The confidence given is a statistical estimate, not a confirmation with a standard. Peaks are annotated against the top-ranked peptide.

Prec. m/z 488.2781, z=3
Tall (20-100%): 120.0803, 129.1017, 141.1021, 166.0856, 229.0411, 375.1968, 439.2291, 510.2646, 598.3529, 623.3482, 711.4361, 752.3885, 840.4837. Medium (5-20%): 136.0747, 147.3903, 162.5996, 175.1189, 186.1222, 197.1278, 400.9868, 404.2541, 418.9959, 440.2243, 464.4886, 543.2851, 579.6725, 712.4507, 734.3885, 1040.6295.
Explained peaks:
| m/z | ion |
|---|---|
| 510.2646 | y4 |
| 598.3529 | b5 |
| 623.3482 | y5 |
| 439.2291 | y3 |
| 711.4361 | b6 |
| 840.4837 | b7 |
| 752.3885 | y6 |
| 175.1189 | y1 |
| 136.0747 | Imm-Y |
Peptide candidates:
  KLALD(+57.02)IEIATYR, very weak, 30%
  K(+57.02)LALDIEIATYR, very weak, 20%
  (+57.02)-KLALDIEIATYR, very weak, 20%
  (+57.02)-KLALDLEIATYR, very weak, 10%
Neutral mass: 1461.812 Da

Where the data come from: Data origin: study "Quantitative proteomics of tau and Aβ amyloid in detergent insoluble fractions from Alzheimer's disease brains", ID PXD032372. Sampled organism(s): Homo sapiens. Sample details: material: frontal cortex; clinical group: Alzheimer's disease. Digestion enzyme: Lys-N. Mass spectrometer: Orbitrap Eclipse. Fragmentation method: HCD.